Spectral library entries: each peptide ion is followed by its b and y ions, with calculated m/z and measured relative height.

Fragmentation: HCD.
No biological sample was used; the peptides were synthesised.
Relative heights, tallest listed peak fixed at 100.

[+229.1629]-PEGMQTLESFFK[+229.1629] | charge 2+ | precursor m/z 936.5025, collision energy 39
376.28 100 <y1>
456.27 53 <b2>
513.29 29 <b3>
523.34 44 <y2>
644.33 35 <b4>
670.41 22 <y3>
757.44 47 <y4>
772.39 40 <b5>
773.39 8 <y11(2+)>
873.43 34 <b6>
886.49 27 <y5>
986.52 21 <b7>
999.57 16 <y6>
1100.62 17 <y7>
1115.56 27 <b8>
1202.59 15 <b9>
1228.68 6 <y8>
1416.74 11 <y10>

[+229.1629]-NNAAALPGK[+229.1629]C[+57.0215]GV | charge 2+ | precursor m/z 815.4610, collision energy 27
344.21 12 <b1>
458.26 14 <b2>
529.29 23 <b3>
600.33 22 <b4>
648.40 24 <b9(2+)>
671.37 36 <b5>
692.40 3 <y4>
728.41 17 <b10(2+)>
749.42 4 <y5>
756.92 11 <b11(2+)>
784.45 91 <b6>
846.47 100 <y6>
959.55 13 <y7>
1030.59 9 <y8>
1101.63 8 <y9>
1172.67 4 <y10>
1286.71 2 <y11>

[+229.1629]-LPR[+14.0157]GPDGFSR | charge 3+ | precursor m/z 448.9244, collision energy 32
175.12 22 <y1>
262.15 3 <y2>
305.72 14 <b3(2+)>
334.23 5 <b4(2+)>
339.66 14 <y6(2+)>
343.25 48 <b1>
368.17 8 <y7(2+)>
409.22 4 <y3>
440.27 100 <b6(2+)>
466.24 79 <y4>
468.78 20 <b7(2+)>
501.76 18 <y9(2+)>
542.31 23 <b8(2+)>
581.27 18 <y5>
585.83 20 <b9(2+)>
678.32 15 <y6>
735.34 19 <y7>

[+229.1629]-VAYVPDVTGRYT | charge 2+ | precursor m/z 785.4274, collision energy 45
283.13 9 <y2>
329.24 81 <b1>
400.28 100 <b2>
439.23 4 <y3>
496.25 7 <y4>
563.34 69 <b3>
597.30 3 <y5>
662.41 28 <b4>
696.37 21 <y6>
811.39 1 <y7>
874.49 13 <b6>
908.45 7 <y8>
1007.52 2 <y9>
1170.58 1 <y10>
1241.62 3 <y11>

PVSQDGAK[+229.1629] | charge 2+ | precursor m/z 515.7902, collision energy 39
197.13 50 <b2>
284.16 15 <b3>
376.28 57 <y1>
412.22 3 <b4>
447.31 19 <y2>
504.33 100 <y3>
619.36 57 <y4>
747.42 12 <y5>
834.45 74 <y6>
933.52 11 <y7>

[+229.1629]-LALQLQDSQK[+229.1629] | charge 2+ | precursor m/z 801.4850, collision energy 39
343.25 85 <b1>
376.28 45 <y1>
414.29 100 <b2>
504.33 14 <y2>
527.38 50 <b3>
591.37 65 <y3>
655.43 52 <b4>
706.39 19 <y4>
768.52 14 <b5>
834.45 15 <y5>
896.58 7 <b6>
947.54 13 <y6>
1011.60 12 <b7>
1075.59 6 <y7>
1098.64 2 <b8>
1188.68 6 <y8>
1226.69 2 <b9>
1259.72 7 <y9>

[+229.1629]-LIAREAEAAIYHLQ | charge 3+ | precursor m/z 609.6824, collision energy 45
147.08 23 <y1>
260.16 8 <y2>
342.24 2 <b4(2+)>
343.25 10 <b1>
397.22 4 <y3>
406.76 2 <b5(2+)>
442.28 2 <b6(2+)>
456.34 8 <b2>
506.80 28 <b7(2+)>
527.38 4 <b3>
542.32 46 <b8(2+)>
577.84 100 <b9(2+)>
634.38 28 <b10(2+)>
683.48 1 <b4>
715.91 3 <b11(2+)>
883.56 1 <b6>
1012.60 5 <b7>
1083.64 8 <b8>
1154.67 21 <b9>
1267.76 5 <b10>

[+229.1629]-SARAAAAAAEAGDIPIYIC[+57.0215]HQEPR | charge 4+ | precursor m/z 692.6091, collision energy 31
175.12 2 <y1>
272.17 17 <y2>
333.67 2 <y5(2+)>
413.68 2 <y6(2+)>
470.23 2 <y7(2+)>
485.79 4 <b9(2+)>
529.27 4 <y4>
550.31 13 <b10(2+)>
551.76 9 <y8(2+)>
585.83 4 <b11(2+)>
614.34 6 <b12(2+)>
656.83 26 <y10(2+)>
666.33 11 <y5>
671.85 100 <b13(2+)>
713.37 4 <y11(2+)>
728.39 47 <b14(2+)>
776.92 4 <b15(2+)>
789.74 4 <b21(3+)>
826.36 15 <y6>
832.75 9 <b22(3+)>
833.46 21 <b16(2+)>
914.99 6 <b17(2+)>
939.45 11 <y7>
971.53 2 <b18(2+)>
1041.51 2 <y19(2+)>
1051.55 2 <b19(2+)>
1102.51 15 <y8>
1215.59 4 <y9>
1312.65 15 <y10>
1342.69 2 <b13>

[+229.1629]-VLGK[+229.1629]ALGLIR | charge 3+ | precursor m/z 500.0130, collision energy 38
175.12 11 <y1>
329.24 4 <b1>
428.80 2 <b4(2+)>
442.32 1 <b2>
458.31 1 <y4>
464.32 4 <b5(2+)>
500.35 100 <y7(2+)>
520.87 3 <b6(2+)>
528.86 3 <y8(2+)>
549.38 14 <b7(2+)>
585.40 7 <y9(2+)>
605.92 11 <b8(2+)>
662.46 4 <b9(2+)>

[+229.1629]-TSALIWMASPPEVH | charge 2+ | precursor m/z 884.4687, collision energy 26
156.08 60 <y1>
255.15 21 <y2>
331.22 3 <b1>
418.25 4 <b2>
481.24 13 <y4>
489.29 6 <b3>
578.29 100 <y5>
602.37 14 <b4>
665.33 21 <y6>
715.46 38 <b5>
736.36 8 <y7>
867.40 7 <y8>
901.53 24 <b6>
1032.57 19 <b7>
1053.48 8 <y9>
1103.61 34 <b8>
1166.57 3 <y10>
1190.64 79 <b9>
1279.65 2 <y11>
1287.70 1 <b10>
1437.72 1 <y13>
1513.79 6 <b12>
1612.86 11 <b13>

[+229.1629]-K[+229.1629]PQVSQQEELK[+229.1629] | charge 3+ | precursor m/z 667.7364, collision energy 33
294.22 58 <b1(2+)>
376.28 84 <y1>
406.77 50 <b3(2+)>
438.26 5 <y5(2+)>
456.31 74 <b4(2+)>
489.36 68 <y2>
499.82 71 <b5(2+)>
502.28 3 <y6(2+)>
563.85 92 <b6(2+)>
587.43 68 <b1>
618.40 68 <y3>
627.88 100 <b7(2+)>
692.40 71 <b8(2+)>
707.89 26 <y10(2+)>
747.45 55 <y4>
756.92 50 <b9(2+)>
812.54 8 <b3>
813.47 16 <b10(2+)>
875.50 32 <y5>
911.61 8 <b4>
998.64 11 <b5>
1003.56 8 <y6>
1090.59 24 <y7>
1126.70 5 <b6>
1189.66 5 <y8>
1414.77 11 <y10>

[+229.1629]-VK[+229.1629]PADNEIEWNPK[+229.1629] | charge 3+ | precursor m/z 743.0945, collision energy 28
237.17 4 <y2(2+)>
294.19 2 <y3(2+)>
329.24 4 <b1>
343.75 8 <b2(2+)>
376.28 9 <y1>
427.80 3 <b4(2+)>
473.33 83 <y2>
485.31 56 <b5(2+)>
542.33 6 <b6(2+)>
587.37 27 <y3>
606.85 47 <b7(2+)>
663.40 44 <b8(2+)>
686.50 4 <b2>
727.92 100 <b9(2+)>
771.39 1 <y11(2+)>
773.45 24 <y4>
820.96 24 <b10(2+)>
877.98 43 <b11(2+)>
902.49 16 <y5>
950.02 2 <y12(2+)>
969.61 1 <b5>
1015.58 4 <y6>
1144.62 1 <y7>
1212.70 2 <b7>
1258.66 6 <y8>
1325.78 1 <b8>
1454.83 3 <b9>